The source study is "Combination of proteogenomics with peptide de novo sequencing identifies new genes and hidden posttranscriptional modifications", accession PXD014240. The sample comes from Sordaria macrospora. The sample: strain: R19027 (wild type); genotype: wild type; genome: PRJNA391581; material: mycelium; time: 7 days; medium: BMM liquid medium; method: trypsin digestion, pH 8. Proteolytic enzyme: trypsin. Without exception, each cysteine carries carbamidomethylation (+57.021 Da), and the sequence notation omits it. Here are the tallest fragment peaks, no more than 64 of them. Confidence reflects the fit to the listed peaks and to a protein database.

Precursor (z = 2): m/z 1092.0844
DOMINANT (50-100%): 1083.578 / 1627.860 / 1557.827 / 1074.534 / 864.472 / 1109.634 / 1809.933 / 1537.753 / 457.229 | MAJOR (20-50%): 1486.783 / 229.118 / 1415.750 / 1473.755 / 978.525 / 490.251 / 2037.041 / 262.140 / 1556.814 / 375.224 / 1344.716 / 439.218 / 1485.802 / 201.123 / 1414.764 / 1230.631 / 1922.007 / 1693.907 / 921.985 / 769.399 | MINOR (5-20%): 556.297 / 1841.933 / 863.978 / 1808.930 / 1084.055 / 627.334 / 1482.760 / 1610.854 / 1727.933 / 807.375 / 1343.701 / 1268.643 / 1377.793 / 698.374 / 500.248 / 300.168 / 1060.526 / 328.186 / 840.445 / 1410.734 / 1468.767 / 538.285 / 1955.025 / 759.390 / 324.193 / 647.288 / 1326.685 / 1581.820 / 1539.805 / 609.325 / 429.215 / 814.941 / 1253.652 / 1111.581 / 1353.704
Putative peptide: EVLDVAAAAIRPGITTDDLDK
Probability: 0.99
Modified residues: none | Formula: C94H159N25O34 | Bond coverage: 15 of 20 | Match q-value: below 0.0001 | Protein match: Methionine aminopeptidase (SMACR_05865, A0A8S8ZI59) | Position in protein: 132-152 | Measured neutral mass: 2182.154 Da | Order taken from the database: E1-V2, P12-I14, T15-D17
Ions assigned: 201.12 [a2]; 229.12 [b2]; 262.14 [y2]; 324.19 [b3-H2O]; 328.19 [internal VLD]; 375.22 [y3]; 439.22 [b4-H2O]; 457.23 [b4]; 490.25 [y4]; 538.29 [b5-H2O]; 556.30 [b5]; 609.33 [b6-H2O]; 627.33 [b6]; 698.37 [b7]; 769.40 [b8]; 807.38 [y7]; 840.45 [b9]; 863.98 [y17^2]; 1074.53 [y10]; 1083.58 [precursor-NH3^2]; 1109.63 [b11]; 1230.63 [y11]; 1326.69 [y12-NH3]; 1343.70 [y12]; 1414.76 [y13]; 1468.77 [y14-NH3]; 1485.80 [y14]; 1539.81 [y15-NH3]; 1556.81 [y15]; 1610.85 [y16-NH3]; 1627.86 [y16]; 1693.91 [b17]; 1808.93 [b18]; 1841.93 [y18]; 1922.01 [b19]; 1955.03 [y19]; 2037.04 [b20]